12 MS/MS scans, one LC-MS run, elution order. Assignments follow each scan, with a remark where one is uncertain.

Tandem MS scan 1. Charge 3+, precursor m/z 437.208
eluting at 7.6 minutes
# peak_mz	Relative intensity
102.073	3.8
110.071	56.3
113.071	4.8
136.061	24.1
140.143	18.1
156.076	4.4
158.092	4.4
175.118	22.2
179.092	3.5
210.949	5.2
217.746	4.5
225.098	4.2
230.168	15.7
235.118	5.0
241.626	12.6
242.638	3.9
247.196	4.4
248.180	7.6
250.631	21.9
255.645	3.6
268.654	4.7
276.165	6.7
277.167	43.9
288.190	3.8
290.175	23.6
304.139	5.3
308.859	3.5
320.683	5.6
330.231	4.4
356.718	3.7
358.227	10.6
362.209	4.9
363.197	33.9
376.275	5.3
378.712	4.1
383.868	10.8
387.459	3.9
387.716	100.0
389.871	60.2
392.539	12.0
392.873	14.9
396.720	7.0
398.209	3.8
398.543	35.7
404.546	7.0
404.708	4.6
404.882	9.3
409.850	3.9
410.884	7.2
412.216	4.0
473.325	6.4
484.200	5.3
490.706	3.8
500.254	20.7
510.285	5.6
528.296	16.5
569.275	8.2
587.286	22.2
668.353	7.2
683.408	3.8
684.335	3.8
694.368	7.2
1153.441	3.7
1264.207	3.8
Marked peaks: [(175.118, "y1+ +R"), (276.165, "y2+ +T"), (363.197, "y3+ +S"), (500.254, "y4+ +H"), (250.631, "y4++"), (587.286, "y5+ +S"), (684.335, "y6+ +P"), (358.227, "b1+ +[TMT6plex]-Q"), (158.092, "y1-NH3+"), (241.626, "y4-H2O++"), (569.275, "y5-H2O+"), (528.296, "b3-H3PO4+"), (330.231, "a1+"), (404.546, "precursor-H3PO4+++"), (110.071, "immonium H"), (230.168, "cleaved tag"), (404.882, "precursor-H3PO4+++ isotope")]
Best candidate: [TMT6plex]-QTS[Phospho]PSHSTR
Match confidence: 0.50
Not ruled out: [TMT6plex]-QT[Phospho]SPSHSTR (prob. 0.45)
The peaks do not settle the modification site.
Protein: Serine/arginine repetitive matrix protein 1 (srrm1, E7F1X7)
Organism: Danio rerio

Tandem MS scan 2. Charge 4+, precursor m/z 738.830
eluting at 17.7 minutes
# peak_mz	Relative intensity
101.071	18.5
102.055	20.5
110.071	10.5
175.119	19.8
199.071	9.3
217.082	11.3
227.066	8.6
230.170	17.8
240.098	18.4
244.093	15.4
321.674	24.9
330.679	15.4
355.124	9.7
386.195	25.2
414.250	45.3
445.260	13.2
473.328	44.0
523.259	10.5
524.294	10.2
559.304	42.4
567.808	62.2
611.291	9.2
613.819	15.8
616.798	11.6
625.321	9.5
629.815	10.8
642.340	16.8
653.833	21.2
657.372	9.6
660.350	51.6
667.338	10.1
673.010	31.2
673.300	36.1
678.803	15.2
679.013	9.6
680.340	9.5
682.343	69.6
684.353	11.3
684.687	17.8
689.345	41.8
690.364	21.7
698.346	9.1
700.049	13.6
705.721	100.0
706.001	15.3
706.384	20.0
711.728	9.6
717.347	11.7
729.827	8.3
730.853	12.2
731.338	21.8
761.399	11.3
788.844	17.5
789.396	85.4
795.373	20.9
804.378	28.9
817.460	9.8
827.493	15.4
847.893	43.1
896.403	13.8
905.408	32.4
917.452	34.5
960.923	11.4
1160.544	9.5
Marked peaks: [(175.119, "y1+ +R"), (616.798, "y8++"), (731.338, "y11++ +GGD"), (788.844, "y12++ +N[Deamidated]"), (445.260, "b2+ +[TMT6plex]-SQ"), (559.304, "b3+ +N"), (660.350, "b4+ +T"), (789.396, "b5+ +E"), (917.452, "b6+ +Q"), (1160.544, "b8+ +QD"), (827.493, "y5-H3PO4+"), (414.250, "y5-H3PO4++"), (524.294, "y7-H3PO4++"), (567.808, "y8-H3PO4++"), (625.321, "y9-H3PO4++"), (653.833, "y10-H3PO4++"), (682.343, "y11-H3PO4++"), (804.378, "y13-H3PO4++"), (847.893, "y14-H3PO4++"), (905.408, "y15-H3PO4++"), (642.340, "b4-H2O+"), (761.399, "a5+"), (199.071, "SE-H2O internal"), (217.082, "SE internal"), (244.093, "QD internal"), (101.071, "immonium Q"), (102.055, "immonium E"), (230.170, "cleaved tag")]
Best candidate: [TMT6plex]-SQNTEQQDSEN[Deamidated]GGDSGYPS[Phospho]EK[TMT6plex]R
Match confidence: 0.90
Protein: Eukaryotic elongation factor 2 kinase (eef2k, E7F318)
Organism: Danio rerio

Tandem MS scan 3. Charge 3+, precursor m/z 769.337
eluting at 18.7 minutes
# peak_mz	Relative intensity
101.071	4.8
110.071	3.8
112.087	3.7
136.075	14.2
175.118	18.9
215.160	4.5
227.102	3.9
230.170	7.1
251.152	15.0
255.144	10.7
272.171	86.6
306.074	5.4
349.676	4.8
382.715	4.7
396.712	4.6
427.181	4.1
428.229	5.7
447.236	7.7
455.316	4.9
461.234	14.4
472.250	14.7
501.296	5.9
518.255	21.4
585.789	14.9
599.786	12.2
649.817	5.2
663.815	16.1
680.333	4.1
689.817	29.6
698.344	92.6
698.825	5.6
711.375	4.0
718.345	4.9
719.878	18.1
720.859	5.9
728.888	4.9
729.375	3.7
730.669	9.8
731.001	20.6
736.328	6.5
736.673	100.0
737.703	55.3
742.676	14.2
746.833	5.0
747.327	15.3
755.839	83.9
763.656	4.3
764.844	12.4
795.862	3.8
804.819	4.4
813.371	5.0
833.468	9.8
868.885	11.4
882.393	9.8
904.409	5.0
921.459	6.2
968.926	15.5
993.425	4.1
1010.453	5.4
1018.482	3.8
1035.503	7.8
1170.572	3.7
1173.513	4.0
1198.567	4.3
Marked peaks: [(175.118, "y1+ +R"), (272.171, "y2+ +P"), (472.250, "y4+ +AE"), (698.344, "y6+ +PE"), (349.676, "y6++"), (813.371, "y7+ +D"), (501.296, "b2+ +[TMT6plex]-RD"), (251.152, "b2++"), (396.712, "b4++ +YQ"), (921.459, "b5+ +E"), (461.234, "b5++"), (1035.503, "b6+ +N"), (518.255, "b6++"), (1198.567, "b7+ +Y"), (599.786, "b7++"), (663.815, "b8++ +Q"), (255.144, "y2-NH3+"), (680.333, "y6-H2O+"), (882.393, "y8-H3PO4+"), (1010.453, "y9-H3PO4+"), (1173.513, "y10-H3PO4+"), (1018.482, "b6-NH3+"), (755.839, "b10-H3PO4++"), (868.885, "b12-H3PO4++"), (904.409, "b13-H3PO4++"), (968.926, "b14-H3PO4++"), (1170.572, "a7+"), (736.673, "precursor-H3PO4+++"), (763.656, "precursor-NH3+++"), (227.102, "PE internal"), (427.181, "PEAE internal"), (101.071, "immonium Q"), (112.087, "immonium R-NH3"), (136.075, "immonium Y"), (230.170, "cleaved tag")]
Best candidate: [TMT6plex]-RDYQENYQS[Phospho]DPEAEPR
Match confidence: 0.99
Protein: Y-box-binding protein 1 (ybx1, B5DE31)
Organism: Danio rerio

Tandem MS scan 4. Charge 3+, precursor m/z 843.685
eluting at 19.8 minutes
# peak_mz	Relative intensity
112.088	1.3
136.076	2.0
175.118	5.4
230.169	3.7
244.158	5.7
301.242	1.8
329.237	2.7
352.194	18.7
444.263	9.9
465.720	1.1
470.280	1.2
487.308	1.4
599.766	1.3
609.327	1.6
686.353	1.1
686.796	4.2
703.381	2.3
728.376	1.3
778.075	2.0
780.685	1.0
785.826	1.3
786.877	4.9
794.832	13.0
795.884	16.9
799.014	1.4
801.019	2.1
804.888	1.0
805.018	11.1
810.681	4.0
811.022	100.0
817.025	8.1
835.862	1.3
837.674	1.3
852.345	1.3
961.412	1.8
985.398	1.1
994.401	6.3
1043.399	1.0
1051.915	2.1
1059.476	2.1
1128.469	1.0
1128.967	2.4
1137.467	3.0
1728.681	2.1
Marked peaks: [(175.118, "y1+ +R"), (487.308, "y4+ +GVR"), (244.158, "y4++"), (703.381, "y6+ +SE"), (352.194, "y6++"), (599.766, "y10++"), (686.796, "y12++ +SS"), (794.832, "y14++ +SE"), (852.345, "y15++ +D"), (1043.399, "y19++"), (329.237, "b1+ +[TMT6plex]-V"), (444.263, "b2+ +N[Deamidated]"), (470.280, "y4-NH3+"), (686.353, "y6-NH3+"), (961.412, "y8-NH3+"), (785.826, "y14-H2O++"), (994.401, "y19-H3PO4++"), (1051.915, "y20-H3PO4++"), (728.376, "b6-H3PO4+"), (1059.476, "b9-H3PO4+"), (1728.681, "b15-H3PO4+"), (1128.967, "b20-H3PO4++"), (301.242, "a1+"), (811.022, "precursor-H3PO4+++"), (837.674, "precursor-H2O+++"), (112.088, "immonium R-NH3"), (136.076, "immonium Y"), (230.169, "cleaved tag")]
Best candidate: [TMT6plex]-VN[Deamidated]GT[Phospho]GSDSESSGYC[Carbamidomethyl]DSEGVRR
Match confidence: 0.90
Protein: Beta-2-syntrophin (sntb2, E7FDL7)
Organism: Danio rerio

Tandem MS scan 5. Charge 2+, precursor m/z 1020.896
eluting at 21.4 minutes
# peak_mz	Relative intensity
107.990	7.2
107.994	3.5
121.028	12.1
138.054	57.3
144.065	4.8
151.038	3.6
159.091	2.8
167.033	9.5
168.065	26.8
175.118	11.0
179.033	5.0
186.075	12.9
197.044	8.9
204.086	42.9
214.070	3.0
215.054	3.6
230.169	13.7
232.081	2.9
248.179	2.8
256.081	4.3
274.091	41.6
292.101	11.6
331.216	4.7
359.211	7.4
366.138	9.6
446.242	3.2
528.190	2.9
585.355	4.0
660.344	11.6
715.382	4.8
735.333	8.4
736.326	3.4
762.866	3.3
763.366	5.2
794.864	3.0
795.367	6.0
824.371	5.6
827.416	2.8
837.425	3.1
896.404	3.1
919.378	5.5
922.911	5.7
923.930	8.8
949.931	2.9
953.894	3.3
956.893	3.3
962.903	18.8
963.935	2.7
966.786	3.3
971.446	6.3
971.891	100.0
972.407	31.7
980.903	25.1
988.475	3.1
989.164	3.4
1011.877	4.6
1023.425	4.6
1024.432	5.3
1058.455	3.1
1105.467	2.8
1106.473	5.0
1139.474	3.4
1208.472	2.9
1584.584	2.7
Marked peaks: [(175.118, "y1+ +R"), (1023.425, "y9+"), (359.211, "b1+ +[TMT6plex]-E"), (446.242, "b2+ +S"), (735.333, "b5+ +SSD"), (919.378, "b7-H3PO4+"), (331.216, "a1+"), (1011.877, "precursor-NH3++"), (159.091, "immonium W"), (230.169, "cleaved tag"), (1024.432, "y9+ isotope")]
Best candidate: [TMT6plex]-ESSSDS[Phospho]DEGC[Carbamidomethyl]ATWGSR isolated at M+1
Match confidence: 0.70
Not ruled out: another sequence or form (prob. 0.30)

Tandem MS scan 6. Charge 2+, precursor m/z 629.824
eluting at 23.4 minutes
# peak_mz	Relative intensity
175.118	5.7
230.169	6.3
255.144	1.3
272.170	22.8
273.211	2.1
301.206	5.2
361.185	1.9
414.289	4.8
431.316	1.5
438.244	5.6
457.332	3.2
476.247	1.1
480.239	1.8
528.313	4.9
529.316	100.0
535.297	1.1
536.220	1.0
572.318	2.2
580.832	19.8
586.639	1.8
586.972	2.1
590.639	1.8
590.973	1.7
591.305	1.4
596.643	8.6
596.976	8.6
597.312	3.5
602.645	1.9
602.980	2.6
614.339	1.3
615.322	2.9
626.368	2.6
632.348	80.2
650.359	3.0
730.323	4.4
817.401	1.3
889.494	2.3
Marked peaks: [(175.118, "y1+ +R"), (272.170, "y2+ +P"), (536.220, "y4+ +PS[Phospho]"), (730.323, "y6+ +PP"), (301.206, "b1+ +[TMT6plex]-A"), (414.289, "b2+ +L"), (529.316, "b3+ +D"), (626.368, "b4+ +P"), (255.144, "y2-NH3+"), (438.244, "y4-H3PO4+"), (535.297, "y5-H3PO4+"), (632.348, "y6-H3PO4+"), (889.494, "b7-H3PO4+"), (273.211, "a1+"), (580.832, "precursor-H3PO4++"), (230.169, "cleaved tag")]
Best candidate: [TMT6plex]-ALDPPPS[Phospho]PR
Match confidence: 0.99
Protein: Histidine ammonia-lyase isoform X1 (hal, A0AC58IU14)
Organism: Danio rerio

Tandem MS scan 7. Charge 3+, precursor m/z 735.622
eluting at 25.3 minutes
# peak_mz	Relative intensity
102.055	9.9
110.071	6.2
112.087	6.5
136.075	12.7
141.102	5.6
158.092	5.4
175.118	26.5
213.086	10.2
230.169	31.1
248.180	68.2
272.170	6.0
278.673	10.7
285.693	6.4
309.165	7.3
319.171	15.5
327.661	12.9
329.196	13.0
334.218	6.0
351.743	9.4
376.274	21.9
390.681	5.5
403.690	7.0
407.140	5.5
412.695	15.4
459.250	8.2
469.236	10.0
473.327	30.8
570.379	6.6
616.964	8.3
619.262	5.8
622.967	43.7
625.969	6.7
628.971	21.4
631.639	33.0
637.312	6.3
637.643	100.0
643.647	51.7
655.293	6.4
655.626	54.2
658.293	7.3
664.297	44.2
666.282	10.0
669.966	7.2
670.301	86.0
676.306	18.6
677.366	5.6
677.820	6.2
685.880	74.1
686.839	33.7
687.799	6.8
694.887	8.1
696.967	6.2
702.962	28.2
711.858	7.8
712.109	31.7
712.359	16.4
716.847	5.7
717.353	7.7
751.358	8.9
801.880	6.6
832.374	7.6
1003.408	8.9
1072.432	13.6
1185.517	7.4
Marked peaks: [(175.118, "y1+ +R"), (319.171, "y3+ +GS"), (666.282, "y6+ +SME"), (1003.408, "y9+ +SSY"), (327.661, "b3++ +[TMT6plex]-S[Phospho]RT"), (158.092, "y1-NH3+"), (1072.432, "y10-H3PO4+"), (1185.517, "y11-H3PO4+"), (278.673, "b3-H3PO4++"), (329.196, "b4-H3PO4++"), (412.695, "b5-H3PO4++"), (469.236, "b6-H3PO4++"), (702.962, "precursor-H3PO4+++"), (102.055, "immonium E"), (112.087, "immonium R-NH3"), (136.075, "immonium Y"), (230.169, "cleaved tag")]
Best candidate: [TMT6plex]-S[Phospho]RTTS[Phospho]LS[Phospho]SSYSMEGSR
Match confidence: 0.25
Not ruled out: [TMT6plex]-SRT[Phospho]TS[Phospho]LS[Phospho]SSYSMEGSR (prob. 0.15); another sequence or form (prob. 0.60)
The peaks do not settle the modification site.

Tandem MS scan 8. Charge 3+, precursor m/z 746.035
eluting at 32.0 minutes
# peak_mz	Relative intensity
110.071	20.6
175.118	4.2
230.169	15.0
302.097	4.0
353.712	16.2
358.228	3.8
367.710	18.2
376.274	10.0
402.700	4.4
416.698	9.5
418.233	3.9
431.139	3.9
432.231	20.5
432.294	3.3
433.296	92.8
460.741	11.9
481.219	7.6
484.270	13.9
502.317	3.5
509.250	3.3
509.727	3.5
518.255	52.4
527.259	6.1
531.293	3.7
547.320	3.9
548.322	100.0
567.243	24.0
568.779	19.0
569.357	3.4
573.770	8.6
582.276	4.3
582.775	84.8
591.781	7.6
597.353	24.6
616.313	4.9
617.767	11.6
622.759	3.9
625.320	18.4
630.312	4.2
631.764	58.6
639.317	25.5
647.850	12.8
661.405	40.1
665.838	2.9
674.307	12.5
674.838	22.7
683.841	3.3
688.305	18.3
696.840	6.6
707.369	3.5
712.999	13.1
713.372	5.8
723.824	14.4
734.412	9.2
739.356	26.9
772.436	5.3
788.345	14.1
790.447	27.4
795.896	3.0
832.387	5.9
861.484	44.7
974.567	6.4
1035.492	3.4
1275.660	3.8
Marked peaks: [(376.274, "y1+ +K[TMT6plex]"), (433.296, "y2+ +G"), (548.322, "y3+ +N[Deamidated]"), (661.405, "y4+ +I"), (790.447, "y5+ +E"), (861.484, "y6+ +A"), (974.567, "y7+ +I"), (1275.660, "y10+ +GDE"), (358.228, "b1+ +[TMT6plex]-Q"), (832.387, "b5+"), (416.698, "b5++"), (481.219, "b6++ +E"), (509.727, "b7++ +G"), (567.243, "b8++ +D"), (631.764, "b9++ +E"), (688.305, "b10++ +I"), (723.824, "b11++ +A"), (788.345, "b12++ +E"), (531.293, "y3-NH3+"), (772.436, "y5-H2O+"), (484.270, "b3-H3PO4+"), (597.353, "b4-H3PO4+"), (734.412, "b5-H3PO4+"), (367.710, "b5-H3PO4++"), (432.231, "b6-H3PO4++"), (460.741, "b7-H3PO4++"), (1035.492, "b8-H3PO4+"), (518.255, "b8-H3PO4++"), (582.775, "b9-H3PO4++"), (622.759, "b9-H2O++"), (639.317, "b10-H3PO4++"), (674.838, "b11-H3PO4++"), (739.356, "b12-H3PO4++"), (795.896, "b13-H3PO4++"), (713.372, "precursor-H3PO4+++"), (302.097, "EGD internal"), (431.139, "EGDE internal"), (110.071, "immonium H"), (230.169, "cleaved tag")]
Best candidate: [TMT6plex]-QGS[Phospho]LHEGDEIAEIN[Deamidated]GK[TMT6plex]
Match confidence: 0.90
Protein: 55 kDa erythrocyte membrane protein (mpp1, Q6NWY1)
Organism: Danio rerio

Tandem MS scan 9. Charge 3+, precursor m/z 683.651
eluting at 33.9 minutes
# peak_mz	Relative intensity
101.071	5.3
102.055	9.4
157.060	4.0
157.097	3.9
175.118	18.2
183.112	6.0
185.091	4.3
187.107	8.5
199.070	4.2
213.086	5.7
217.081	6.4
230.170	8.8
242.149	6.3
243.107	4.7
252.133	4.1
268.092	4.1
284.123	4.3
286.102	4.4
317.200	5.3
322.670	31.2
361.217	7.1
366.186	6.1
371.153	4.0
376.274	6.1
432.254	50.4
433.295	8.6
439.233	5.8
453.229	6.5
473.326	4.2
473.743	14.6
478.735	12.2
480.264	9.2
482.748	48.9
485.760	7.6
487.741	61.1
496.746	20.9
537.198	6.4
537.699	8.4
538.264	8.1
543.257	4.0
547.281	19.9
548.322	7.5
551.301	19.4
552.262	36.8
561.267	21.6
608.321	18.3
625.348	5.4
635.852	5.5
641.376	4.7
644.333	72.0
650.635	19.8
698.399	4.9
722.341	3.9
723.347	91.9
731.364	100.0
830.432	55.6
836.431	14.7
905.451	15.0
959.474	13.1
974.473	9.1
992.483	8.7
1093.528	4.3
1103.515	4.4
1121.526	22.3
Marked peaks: [(175.118, "y1+ +R"), (361.217, "y3+ +SV"), (432.254, "y4+ +A"), (547.281, "y5+ +D"), (644.333, "y6+ +P"), (322.670, "y6++"), (731.364, "y7+ +S"), (366.186, "y7++"), (830.432, "y8+ +V"), (959.474, "y9+ +E"), (317.200, "b1+ +[TMT6plex]-S"), (480.264, "b2+ +Y"), (551.301, "b3+ +A"), (608.321, "b4+ +G"), (723.347, "b5+ +D"), (836.431, "b6+ +L"), (905.451, "b7-H3PO4+"), (992.483, "b8-H3PO4+"), (1121.526, "b9-H3PO4+"), (157.097, "SP-CO internal"), (185.091, "SP internal"), (187.107, "VS internal"), (199.070, "SE-H2O internal"), (213.086, "PD internal"), (217.081, "SE internal"), (284.123, "PDA internal"), (371.153, "SPDA internal"), (102.055, "immonium E"), (230.170, "cleaved tag")]
Best candidate: [TMT6plex]-SYAGDLS[Phospho]SEVSPDASVR
Match confidence: 0.85
Not ruled out: [TMT6plex]-SYAGDLSS[Phospho]EVSPDASVR (prob. 0.15)
The peaks do not settle the modification site.

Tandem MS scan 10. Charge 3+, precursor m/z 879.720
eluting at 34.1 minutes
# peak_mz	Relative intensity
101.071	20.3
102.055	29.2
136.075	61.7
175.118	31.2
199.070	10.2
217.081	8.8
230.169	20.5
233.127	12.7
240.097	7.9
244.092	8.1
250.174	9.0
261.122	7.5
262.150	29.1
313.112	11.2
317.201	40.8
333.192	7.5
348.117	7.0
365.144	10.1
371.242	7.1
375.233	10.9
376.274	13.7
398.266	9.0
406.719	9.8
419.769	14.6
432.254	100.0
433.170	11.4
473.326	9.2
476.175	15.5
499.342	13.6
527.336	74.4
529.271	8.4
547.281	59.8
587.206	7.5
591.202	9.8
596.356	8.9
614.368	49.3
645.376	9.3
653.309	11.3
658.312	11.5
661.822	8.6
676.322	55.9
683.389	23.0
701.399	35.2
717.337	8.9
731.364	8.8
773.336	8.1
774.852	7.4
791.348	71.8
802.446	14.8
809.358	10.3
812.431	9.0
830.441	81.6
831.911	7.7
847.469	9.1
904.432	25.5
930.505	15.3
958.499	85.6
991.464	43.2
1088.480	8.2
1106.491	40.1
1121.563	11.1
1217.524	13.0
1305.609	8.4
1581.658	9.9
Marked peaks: [(175.118, "y1+ +R"), (262.150, "y2+ +S"), (375.233, "y3+ +L"), (432.254, "y4+ +G"), (547.281, "y5+ +N[Deamidated]"), (676.322, "y6+ +E"), (791.348, "y7+ +D"), (904.432, "y8+ +L"), (991.464, "y9+ +S"), (1106.491, "y10+ +D"), (317.201, "b1+ +[TMT6plex]-S"), (527.336, "b3+ +PI"), (614.368, "b4+ +S"), (701.399, "b5+ +S"), (830.441, "b6+ +E"), (958.499, "b7+ +Q"), (1121.563, "b8+ +Y"), (529.271, "y5-H2O+"), (658.312, "y6-H2O+"), (773.336, "y7-H2O+"), (1088.480, "y10-H2O+"), (1217.524, "y11-NH3+"), (1581.658, "y14-H3PO4+"), (596.356, "b4-H2O+"), (683.389, "b5-H2O+"), (812.431, "b6-H2O+"), (1305.609, "b10-H3PO4+"), (499.342, "a3+"), (802.446, "a6+"), (930.505, "a7+"), (199.070, "SE-H2O internal"), (217.081, "SE internal"), (244.092, "DQ internal"), (101.071, "immonium Q"), (102.055, "immonium E"), (136.075, "immonium Y"), (230.169, "cleaved tag")]
Best candidate: [TMT6plex]-SPISSEQYS[Phospho]DQDSLDEN[Deamidated]GLSR
Match confidence: 0.90
Protein: BAR/IMD domain-containing adapter protein 2-like 1 (baiap2l1a, E7F8C7)
Organism: Danio rerio

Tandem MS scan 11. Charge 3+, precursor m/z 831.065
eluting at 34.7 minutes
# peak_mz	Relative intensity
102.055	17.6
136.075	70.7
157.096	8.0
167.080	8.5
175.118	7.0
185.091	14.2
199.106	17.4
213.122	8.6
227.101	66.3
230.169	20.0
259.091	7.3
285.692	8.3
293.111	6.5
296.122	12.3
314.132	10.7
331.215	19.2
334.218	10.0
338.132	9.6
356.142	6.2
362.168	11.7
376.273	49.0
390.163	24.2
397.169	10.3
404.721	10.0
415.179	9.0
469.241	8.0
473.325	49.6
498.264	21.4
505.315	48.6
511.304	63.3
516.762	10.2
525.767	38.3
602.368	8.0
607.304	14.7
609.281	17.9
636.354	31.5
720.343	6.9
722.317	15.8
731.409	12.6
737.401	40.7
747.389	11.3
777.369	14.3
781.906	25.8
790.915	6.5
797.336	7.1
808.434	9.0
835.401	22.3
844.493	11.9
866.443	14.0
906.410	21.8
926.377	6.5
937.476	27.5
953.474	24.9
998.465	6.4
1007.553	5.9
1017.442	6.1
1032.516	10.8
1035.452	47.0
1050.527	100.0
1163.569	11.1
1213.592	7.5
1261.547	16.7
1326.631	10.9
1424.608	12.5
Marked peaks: none made
Best candidate: unassigned

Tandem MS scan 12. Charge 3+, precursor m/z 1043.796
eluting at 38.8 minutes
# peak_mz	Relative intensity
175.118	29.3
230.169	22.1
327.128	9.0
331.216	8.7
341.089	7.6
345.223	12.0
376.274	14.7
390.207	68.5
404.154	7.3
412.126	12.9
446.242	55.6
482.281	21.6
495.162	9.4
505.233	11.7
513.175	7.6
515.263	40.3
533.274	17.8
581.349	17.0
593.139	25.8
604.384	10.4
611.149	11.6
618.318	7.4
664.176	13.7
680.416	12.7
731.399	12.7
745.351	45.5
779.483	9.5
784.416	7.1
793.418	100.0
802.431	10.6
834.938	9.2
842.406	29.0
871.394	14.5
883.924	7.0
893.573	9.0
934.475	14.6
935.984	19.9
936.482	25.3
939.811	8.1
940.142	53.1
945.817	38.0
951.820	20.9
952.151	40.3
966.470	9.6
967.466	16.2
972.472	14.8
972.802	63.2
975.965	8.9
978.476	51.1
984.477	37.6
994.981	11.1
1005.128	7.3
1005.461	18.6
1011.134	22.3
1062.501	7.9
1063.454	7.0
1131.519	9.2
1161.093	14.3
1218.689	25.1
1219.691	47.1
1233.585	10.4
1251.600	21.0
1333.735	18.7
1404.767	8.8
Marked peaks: [(175.118, "y1+ +R"), (390.207, "y3+ +SQ"), (505.233, "y4+ +D"), (618.318, "y5+ +L"), (731.399, "y6+ +L"), (1062.501, "y9+ +DSE"), (842.406, "y12++ +PK[TMT6plex]S[Phospho]"), (331.216, "b1+ +[TMT6plex]-T"), (446.242, "b2+ +D"), (533.274, "b3+ +S"), (1131.519, "y10-H3PO4+"), (793.418, "y12-H3PO4++"), (883.924, "y13-H3PO4++"), (975.965, "y15-H3PO4++"), (515.263, "b3-H2O+"), (1063.454, "b8-H2O+"), (1011.134, "precursor-H3PO4+++"), (230.169, "cleaved tag")]
Best candidate: [TMT6plex]-TDSPNGS[Phospho]LPST[Phospho]PK[TMT6plex]S[Phospho]DSELLDSQR
Match confidence: 0.40
Not ruled out: [TMT6plex]-TDS[Phospho]PNGS[Phospho]LPSTPK[TMT6plex]S[Phospho]DSELLDSQR (prob. 0.20); [TMT6plex]-TDS[Phospho]PNGSLPST[Phospho]PK[TMT6plex]S[Phospho]DSELLDSQR (prob. 0.10); [TMT6plex]-TDSPNGS[Phospho]LPST[Phospho]PK[TMT6plex]SDS[Phospho]ELLDSQR (prob. 0.05); another sequence or form (prob. 0.25)
The peaks do not settle the modification site.

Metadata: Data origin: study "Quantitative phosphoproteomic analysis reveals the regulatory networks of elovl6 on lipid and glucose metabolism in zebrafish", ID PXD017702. Organism of origin: Danio rerio. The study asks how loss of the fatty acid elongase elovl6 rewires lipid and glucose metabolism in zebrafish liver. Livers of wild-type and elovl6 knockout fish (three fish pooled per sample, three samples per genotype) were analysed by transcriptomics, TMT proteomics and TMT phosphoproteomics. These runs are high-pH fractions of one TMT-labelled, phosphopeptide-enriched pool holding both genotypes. Conditions of this sample: material: liver; extract: IMAC phosphopeptide enrichment; tmt mix: wild type and elovl6 knockout livers. Proteolysis was carried out with trypsin. The measurements used Q Exactive Plus as the mass spectrometer and HCD for fragmentation.